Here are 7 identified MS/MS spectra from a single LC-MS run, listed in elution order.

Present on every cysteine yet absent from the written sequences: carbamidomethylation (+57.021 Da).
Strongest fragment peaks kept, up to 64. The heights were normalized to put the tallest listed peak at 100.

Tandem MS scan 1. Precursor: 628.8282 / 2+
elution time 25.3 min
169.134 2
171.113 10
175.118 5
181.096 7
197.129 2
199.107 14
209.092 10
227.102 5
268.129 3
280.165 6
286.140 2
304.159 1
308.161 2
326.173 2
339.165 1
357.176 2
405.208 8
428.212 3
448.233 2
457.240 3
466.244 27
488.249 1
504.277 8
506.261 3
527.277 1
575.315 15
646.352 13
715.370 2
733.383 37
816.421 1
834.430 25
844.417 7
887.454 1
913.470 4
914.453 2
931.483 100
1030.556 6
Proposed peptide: EPVPTSAAVTER - 99%
Modifications: none; Neutral mass: 1255.642 Da; Stretches of unproven order: E1-P2
Fragment matches: 169.134: PV-CO internal; 171.113: AV internal; 175.118: y1; 197.129: PV internal; 199.107: a2; 209.092: b2-H2O; 227.102: b2; 268.129: PTS-H2O internal; 286.140: PTS internal; 304.159: y2; 308.161: b3-H2O; 326.173: b3; 357.176: PTSA internal; 405.208: y3; 428.212: PTSAA internal; 457.240: y9-H2O^2; 466.244: y9^2; 504.277: y4; 506.261: b5-H2O; 575.315: y5; 646.352: y6; 715.370: y7-H2O; 733.383: y7; 816.421: y8-H2O; 834.430: y8; 913.470: y9-H2O; 914.453: y9-NH3; 931.483: y9; 1030.556: y10

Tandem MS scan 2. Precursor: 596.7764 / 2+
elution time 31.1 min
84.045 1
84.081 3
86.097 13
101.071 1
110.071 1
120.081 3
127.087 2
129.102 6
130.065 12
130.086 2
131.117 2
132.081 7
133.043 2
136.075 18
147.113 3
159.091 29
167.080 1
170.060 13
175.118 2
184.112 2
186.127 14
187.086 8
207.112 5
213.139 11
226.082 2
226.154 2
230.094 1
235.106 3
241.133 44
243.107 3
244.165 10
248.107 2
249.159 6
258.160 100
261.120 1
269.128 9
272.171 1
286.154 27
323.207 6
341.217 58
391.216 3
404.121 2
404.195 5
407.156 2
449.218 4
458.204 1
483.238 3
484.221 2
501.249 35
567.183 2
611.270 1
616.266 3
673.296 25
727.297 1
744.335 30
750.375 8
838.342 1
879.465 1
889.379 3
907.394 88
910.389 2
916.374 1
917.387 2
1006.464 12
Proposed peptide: WVYAGDCPPK - 99%
Modifications: only the fixed ones; Neutral mass: 1191.538 Da; Stretches of unproven order: G5-D6
Fragment matches: 84.081: immonium K-NH3; 129.102: y1-H2O; 130.086: y1-NH3; 133.043: immonium C(cam); 136.075: immonium Y; 147.113: y1; 159.091: immonium W; 207.112: YA-CO internal; 226.154: y2-H2O; 235.106: YA internal; 244.165: y2; 258.160: a2; 286.154: b2; 323.207: y3-H2O; 341.217: y3; 404.121: AGDC internal; 407.156: YAGD internal; 449.218: b3; 483.238: y4-H2O; 484.221: y4-NH3; 501.249: y4; 673.296: y6; 744.335: y7; 889.379: y8-H2O; 907.394: y8; 1006.464: y9

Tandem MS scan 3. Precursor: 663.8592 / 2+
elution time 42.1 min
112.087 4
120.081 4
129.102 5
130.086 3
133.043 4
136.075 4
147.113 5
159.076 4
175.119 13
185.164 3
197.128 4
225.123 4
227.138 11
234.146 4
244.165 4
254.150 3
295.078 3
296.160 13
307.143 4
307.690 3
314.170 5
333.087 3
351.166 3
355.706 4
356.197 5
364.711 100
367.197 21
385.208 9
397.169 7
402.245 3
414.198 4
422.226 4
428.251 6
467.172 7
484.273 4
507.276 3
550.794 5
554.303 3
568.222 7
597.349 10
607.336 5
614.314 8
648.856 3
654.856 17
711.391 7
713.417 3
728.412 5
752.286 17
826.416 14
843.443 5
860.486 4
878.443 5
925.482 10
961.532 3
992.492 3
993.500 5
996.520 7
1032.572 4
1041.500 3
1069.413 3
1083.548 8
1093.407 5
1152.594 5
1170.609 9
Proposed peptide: (ac)-ALSAVDNPVSRR - 99%
Modifications: acetylation on the N-terminus; Neutral mass: 1325.704 Da; Stretches of unproven order: N7-R11
Fragment matches: 112.087: immonium R-NH3; 159.076: SA internal; 175.119: y1; 197.128: PV internal; 227.138: b2; 296.160: b3-H2O; 314.170: b3; 355.706: y6-H2O^2; 356.197: y6-NH3^2; 364.711: y6^2; 367.197: b4-H2O; 385.208: b4; 422.226: y7^2; 484.273: b5; 507.276: y9^2; 550.794: y10^2; 597.349: y5-NH3; 607.336: y11^2; 654.856: parent-H2O^2; 711.391: y6-NH3; 728.412: y6; 826.416: y7-NH3; 843.443: y7; 925.482: y8-NH3; 996.520: y9-NH3; 1083.548: y10-NH3; 1152.594: b11
Probable co-eluting peptide: M(ox)M(ox)ATFSVVPSPK, charge 2, m/z 663.82; its peaks: 147.113: y1; 244.165: y2; 295.078: b2; 428.251: y4; 713.417: y7; 860.486: y8; 961.532: y9; 1032.572: y10

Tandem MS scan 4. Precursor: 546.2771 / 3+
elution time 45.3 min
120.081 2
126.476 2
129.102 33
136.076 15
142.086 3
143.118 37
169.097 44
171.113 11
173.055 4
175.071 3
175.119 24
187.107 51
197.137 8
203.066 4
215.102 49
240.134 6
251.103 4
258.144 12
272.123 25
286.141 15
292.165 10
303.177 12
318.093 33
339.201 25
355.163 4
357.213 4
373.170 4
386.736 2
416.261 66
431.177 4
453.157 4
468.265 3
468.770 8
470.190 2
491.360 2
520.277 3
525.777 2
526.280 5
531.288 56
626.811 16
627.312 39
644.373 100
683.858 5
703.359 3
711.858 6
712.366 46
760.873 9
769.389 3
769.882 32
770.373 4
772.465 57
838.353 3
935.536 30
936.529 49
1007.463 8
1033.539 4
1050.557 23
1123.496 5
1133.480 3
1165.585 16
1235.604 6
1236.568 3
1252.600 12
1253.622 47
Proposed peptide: VDGLSDDYKLDIQR - 99%
Modifications: none; Neutral mass: 1635.809 Da; Stretches of unproven order: V1-D2
Fragment matches: 136.076: immonium Y; 143.118: GL-CO internal; 171.113: GL internal; 173.055: DG internal; 175.071: SD-CO internal; 175.119: y1; 187.107: a2; 203.066: SD internal; 215.102: b2; 240.134: GLS-H2O internal; 258.144: GLS internal; 272.123: b3; 286.141: DGL internal; 292.165: YK internal; 303.177: y2; 318.093: SDD internal; 357.213: KLD internal; 373.170: DGLS internal; 386.736: y6^2; 416.261: y3; 431.177: LSDD internal; 468.265: y7^2; 520.277: DYKL internal; 525.777: y8^2; 531.288: y4; 626.811: y10^2; 644.373: y5; 703.359: y12-NH3^2; 711.858: y12^2; 760.873: y13-NH3^2; 772.465: y6; 935.536: y7; 1033.539: y8-NH3; 1050.557: y8; 1165.585: y9

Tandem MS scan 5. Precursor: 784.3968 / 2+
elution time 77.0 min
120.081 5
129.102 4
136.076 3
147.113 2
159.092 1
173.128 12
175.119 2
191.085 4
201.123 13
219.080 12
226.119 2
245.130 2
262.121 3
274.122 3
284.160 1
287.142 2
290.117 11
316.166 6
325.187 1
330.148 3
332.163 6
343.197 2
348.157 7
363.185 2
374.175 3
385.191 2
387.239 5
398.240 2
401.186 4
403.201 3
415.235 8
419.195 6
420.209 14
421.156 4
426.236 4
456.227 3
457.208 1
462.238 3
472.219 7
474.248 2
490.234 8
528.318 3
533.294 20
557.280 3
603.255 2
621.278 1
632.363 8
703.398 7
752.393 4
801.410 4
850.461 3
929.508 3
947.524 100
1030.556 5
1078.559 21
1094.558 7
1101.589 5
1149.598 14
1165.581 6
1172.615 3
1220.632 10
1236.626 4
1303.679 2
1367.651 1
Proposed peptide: SLM(ox)AAMPFAVIGSEK - 99%
Modifications: oxidation on M3; Neutral mass: 1566.779 Da; Stretches of unproven order: S1-L2, S13-E14
Fragment matches: 120.081: immonium F; 129.102: y1-H2O; 147.113: y1; 173.128: a2; 191.085: M(ox)A-CO internal; 201.123: b2; 219.080: M(ox)A internal; 245.130: PF internal; 274.122: AAM internal; 284.160: b3-CH4SO; 290.117: M(ox)AA internal; 316.166: PFA internal; 330.148: b3-H2O; 332.163: LM(ox)A internal; 343.197: y7-H2O^2; 348.157: b3; 363.185: y3; 401.186: b4-H2O; 403.201: LM(ox)AA internal; 415.235: PFAV internal; 419.195: b4; 420.209: y4; 421.156: M(ox)AAM internal; 426.236: b5-CH4SO; 462.238: a5; 472.219: b5-H2O; 490.234: b5; 528.318: PFAVI internal; 533.294: y5; 603.255: b6-H2O; 621.278: b6; 632.363: y6; 703.398: y7; 752.393: parent-CH4SO^2; 850.461: y8; 929.508: y9-H2O; 947.524: y9; 1078.559: y10; 1149.598: y11; 1220.632: y12; 1303.679: y13-CH4SO

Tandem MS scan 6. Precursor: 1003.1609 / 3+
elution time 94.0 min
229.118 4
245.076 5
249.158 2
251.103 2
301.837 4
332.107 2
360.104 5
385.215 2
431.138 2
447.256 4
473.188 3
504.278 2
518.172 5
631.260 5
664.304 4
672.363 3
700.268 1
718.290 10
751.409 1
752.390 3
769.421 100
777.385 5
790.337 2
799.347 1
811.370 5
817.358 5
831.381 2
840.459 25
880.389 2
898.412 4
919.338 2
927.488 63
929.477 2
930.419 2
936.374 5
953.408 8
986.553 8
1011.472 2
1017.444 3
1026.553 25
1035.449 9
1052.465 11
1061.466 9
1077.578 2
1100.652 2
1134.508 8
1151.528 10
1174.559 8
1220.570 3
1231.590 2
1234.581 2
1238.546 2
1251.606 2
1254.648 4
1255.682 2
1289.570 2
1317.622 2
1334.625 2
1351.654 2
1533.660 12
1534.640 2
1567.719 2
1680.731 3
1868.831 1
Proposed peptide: VNNSLM(ox)DYVVSLSDEADLVSAPPASIER - 90%
Modifications: oxidation on M6; Neutral mass: 3006.461 Da; Stretches of unproven order: V1-D7, S11-L12, S13-A16, P23-A24, S25-R28
Fragment matches: 229.118: DL internal; 245.076: DE internal; 332.107: SDE internal; 385.215: y7^2; 431.138: DEAD internal; 504.278: y4; 672.363: y6; 751.409: y7-H2O; 752.390: y7-NH3; 769.421: y7; 790.337: b7; 840.459: y8; 927.488: y9; 936.374: b8-NH3; 953.408: b8; 1026.553: y10; 1035.449: b9-NH3; 1052.465: b9; 1134.508: b10-NH3; 1151.528: b10; 1220.570: b11-H2O; 1231.590: y23-H2O^2; 1254.648: y12; 1334.625: b12-NH3; 1351.654: b12; 1868.831: b17

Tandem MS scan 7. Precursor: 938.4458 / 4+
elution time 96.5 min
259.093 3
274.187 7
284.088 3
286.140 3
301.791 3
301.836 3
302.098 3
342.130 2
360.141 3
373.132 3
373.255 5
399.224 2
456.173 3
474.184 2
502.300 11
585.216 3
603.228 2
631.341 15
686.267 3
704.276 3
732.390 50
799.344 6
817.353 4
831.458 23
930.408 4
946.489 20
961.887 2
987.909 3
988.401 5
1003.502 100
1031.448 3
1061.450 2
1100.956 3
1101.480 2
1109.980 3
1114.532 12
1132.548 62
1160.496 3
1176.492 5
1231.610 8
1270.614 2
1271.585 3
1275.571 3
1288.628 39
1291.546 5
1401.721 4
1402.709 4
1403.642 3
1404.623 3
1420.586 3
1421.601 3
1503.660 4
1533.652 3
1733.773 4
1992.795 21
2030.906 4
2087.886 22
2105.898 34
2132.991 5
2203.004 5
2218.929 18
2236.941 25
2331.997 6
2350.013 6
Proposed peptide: GGEETETLEETEEDSREALMILGVEGDVTEEVVR - 90%
Modifications: none; Neutral mass: 3749.754 Da; Stretches of unproven order: G1-E4, E9-T11, E12-A18, V33-R34
Fragment matches: 259.093: EE internal; 274.187: y2; 284.088: EGD-H2O internal; 286.140: GVE internal; 302.098: EGD internal; 342.130: EET-H2O internal; 360.141: EET internal; 373.132: b4; 373.255: y3; 399.224: LGVE internal; 456.173: b5-H2O; 474.184: b5; 502.300: y4; 585.216: b6-H2O; 603.228: b6; 631.341: y5; 686.267: b7-H2O; 704.276: b7; 732.390: y6; 799.344: b8-H2O; 817.353: b8; 831.458: y7; 946.489: y8; 987.909: b18-H2O^2; 988.401: b18-NH3^2; 1003.502: y9; 1109.980: b20-H2O^2; 1114.532: y10-H2O; 1132.548: y10; 1176.492: b11; 1231.610: y11; 1270.614: y12-H2O; 1288.628: y12; 1401.721: y13; 1992.795: b18; 2087.886: b19-H2O; 2105.898: b19; 2218.929: b20-H2O; 2236.941: b20; 2331.997: b21-H2O; 2350.013: b21

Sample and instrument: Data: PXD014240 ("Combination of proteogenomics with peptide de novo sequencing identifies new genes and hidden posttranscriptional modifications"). The sample was sourced from Sordaria macrospora. Sample conditions: strain: R19027 (wild type); genotype: wild type; genome: PRJNA391581; material: mycelium; time: 7 days; medium: BMM liquid medium; method: trypsin digestion, pH 8. The digesting enzyme was trypsin.